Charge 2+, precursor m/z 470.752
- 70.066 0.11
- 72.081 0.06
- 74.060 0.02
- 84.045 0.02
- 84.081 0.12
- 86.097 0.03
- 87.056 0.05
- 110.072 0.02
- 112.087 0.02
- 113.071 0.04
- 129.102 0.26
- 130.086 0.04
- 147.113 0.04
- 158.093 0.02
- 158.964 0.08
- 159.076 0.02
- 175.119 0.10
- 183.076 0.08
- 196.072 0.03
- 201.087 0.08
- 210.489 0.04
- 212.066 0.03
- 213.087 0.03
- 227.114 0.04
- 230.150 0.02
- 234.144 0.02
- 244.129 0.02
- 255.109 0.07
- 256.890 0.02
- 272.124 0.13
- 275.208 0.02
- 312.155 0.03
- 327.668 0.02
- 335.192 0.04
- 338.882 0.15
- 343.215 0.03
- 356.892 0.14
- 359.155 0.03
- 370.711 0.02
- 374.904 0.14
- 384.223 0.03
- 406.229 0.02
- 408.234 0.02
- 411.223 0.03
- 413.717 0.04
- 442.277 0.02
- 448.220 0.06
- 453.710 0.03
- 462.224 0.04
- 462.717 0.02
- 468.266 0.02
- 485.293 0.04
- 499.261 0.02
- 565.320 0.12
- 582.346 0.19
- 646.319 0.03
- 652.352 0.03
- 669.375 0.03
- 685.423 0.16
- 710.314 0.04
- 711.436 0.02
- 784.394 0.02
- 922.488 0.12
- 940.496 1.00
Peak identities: immonium P 70.07 | immonium R-17 112.09 | y1-17 158.09 | y1 175.12 | b2-18 183.08 | b2 201.09 | a3 244.13 | b3 272.12 | y6^2+ 335.19 | b4 359.16 | y7^2+ 370.71 | y8^2+ 406.23 | internal PPGR 408.23 | y4-17 468.27 | y4 485.29 | y5-17 565.32 | y5 582.35 | y6-17 652.35 | y6 669.38 | p 940.50
Best match: [Acetyl]-SAASPPGRR
ID confidence: secure
Molecular formula: C38H65N15O13 | Backbone bonds with an ion: 6 of 8 | Protein's organism: Nitrososphaera viennensis | Neutral mass: 939.489 Da | Residues whose order the peaks leave open: P6-R8

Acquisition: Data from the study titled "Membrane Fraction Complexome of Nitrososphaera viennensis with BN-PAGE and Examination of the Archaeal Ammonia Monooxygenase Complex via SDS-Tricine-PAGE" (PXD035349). The sample was obtained from Nitrososphaera viennensis EN76. Conditions of this sample: strain: EN76; material: membrane fraction; medium: freshwater medium with ammonium chloride and pyruvate; setting: continuous bioreactor culture; extract: n-dodecyl-beta-D-maltoside solubilised membrane proteins, gel bands. Protease: trypsin. Note that the instrument was Q Exactive HF. Fragments with a clear isotope pattern were recalculated as singly charged ions.